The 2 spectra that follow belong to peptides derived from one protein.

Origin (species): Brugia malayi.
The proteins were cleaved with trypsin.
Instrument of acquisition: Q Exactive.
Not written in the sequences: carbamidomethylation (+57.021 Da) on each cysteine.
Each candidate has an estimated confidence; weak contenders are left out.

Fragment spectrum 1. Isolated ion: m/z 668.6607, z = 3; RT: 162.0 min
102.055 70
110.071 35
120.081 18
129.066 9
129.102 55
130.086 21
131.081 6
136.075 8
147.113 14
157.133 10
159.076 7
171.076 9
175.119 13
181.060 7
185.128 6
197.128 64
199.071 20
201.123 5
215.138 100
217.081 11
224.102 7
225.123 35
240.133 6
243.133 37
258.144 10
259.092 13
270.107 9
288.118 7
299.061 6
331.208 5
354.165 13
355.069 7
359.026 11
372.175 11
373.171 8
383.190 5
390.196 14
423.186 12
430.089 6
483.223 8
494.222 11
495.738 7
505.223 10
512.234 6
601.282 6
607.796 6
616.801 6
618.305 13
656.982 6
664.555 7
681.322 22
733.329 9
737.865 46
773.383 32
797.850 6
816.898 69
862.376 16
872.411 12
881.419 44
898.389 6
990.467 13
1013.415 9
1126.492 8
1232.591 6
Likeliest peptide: ELESALEELKEDLDNEK (confidence 99%)
Fragment assignments: 147.113 -> y1, 390.196 -> y3, 505.223 -> y4, 618.305 -> y5, 733.329 -> y6, 862.376 -> y7, 990.467 -> y8, 495.738 -> y8 2+, 1232.591 -> y10, 616.801 -> y10 2+, 681.322 -> y11 2+, 737.865 -> y12 2+, 773.383 -> y13 2+, 816.898 -> y14 2+, 881.419 -> y15 2+, 243.133 -> b2, 372.175 -> b3, 129.102 -> y1-H2O, 130.086 -> y1-NH3, 258.144 -> y2-H2O, 373.171 -> y3-NH3, 601.282 -> y5-NH3, 607.796 -> y10-H2O 2+, 872.411 -> y15-H2O 2+, 225.123 -> b2-H2O, 354.165 -> b3-H2O, 512.234 -> b5-H2O, 102.055 -> a1, 215.138 -> a2, 131.081 -> internal SA-CO, 157.133 -> internal AL-CO, 159.076 -> internal SA, 185.128 -> internal AL, 199.071 -> internal ES-H2O, 217.081 -> internal ES, 259.092 -> internal EE, 270.107 -> internal ESA-H2O, 288.118 -> internal ESA

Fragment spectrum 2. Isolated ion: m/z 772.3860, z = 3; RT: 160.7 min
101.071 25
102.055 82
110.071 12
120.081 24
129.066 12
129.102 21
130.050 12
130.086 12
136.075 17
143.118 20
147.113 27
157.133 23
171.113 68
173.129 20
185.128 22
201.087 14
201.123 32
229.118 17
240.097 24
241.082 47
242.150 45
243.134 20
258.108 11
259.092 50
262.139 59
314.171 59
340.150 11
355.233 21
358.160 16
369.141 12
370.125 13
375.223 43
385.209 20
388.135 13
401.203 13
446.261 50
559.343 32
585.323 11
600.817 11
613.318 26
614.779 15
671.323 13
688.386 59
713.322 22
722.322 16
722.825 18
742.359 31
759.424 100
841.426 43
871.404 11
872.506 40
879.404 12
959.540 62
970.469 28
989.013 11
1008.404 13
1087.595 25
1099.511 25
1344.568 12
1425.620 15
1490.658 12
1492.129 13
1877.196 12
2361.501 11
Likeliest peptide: VAALEEEVEEEQSLAELALDK (confidence 99%)
Fragment assignments: 147.113 -> y1, 262.139 -> y2, 375.223 -> y3, 446.261 -> y4, 559.343 -> y5, 688.386 -> y6, 759.424 -> y7, 872.506 -> y8, 959.540 -> y9, 1087.595 -> y10, 171.113 -> b2, 242.150 -> b3, 355.233 -> b4, 613.318 -> b6, 742.359 -> b7, 841.426 -> b8, 970.469 -> b9, 1099.511 -> b10, 129.102 -> y1-H2O, 130.086 -> y1-NH3, 143.118 -> a2, 585.323 -> a6, 157.133 -> internal AL-CO, 173.129 -> internal SL-CO, 185.128 -> internal AL, 201.087 -> internal AE, 201.123 -> internal SL, 229.118 -> internal EV, 240.097 -> internal EQ-H2O, 241.082 -> internal EE-H2O, 243.134 -> internal LE, 258.108 -> internal EQ, 259.092 -> internal EE, 314.171 -> internal ALE, 340.150 -> internal EEV-H2O, 358.160 -> internal EEV, 370.125 -> internal EEE-H2O, 385.209 -> internal AALE, 388.135 -> internal EEE, 401.203 -> internal SLAE, 101.071 -> imm Q, 102.055 -> imm E

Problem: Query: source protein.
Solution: Myosin heavy chain, nonmuscle type 1, putative (Bma-nmy-1, A0A4E9EPB8).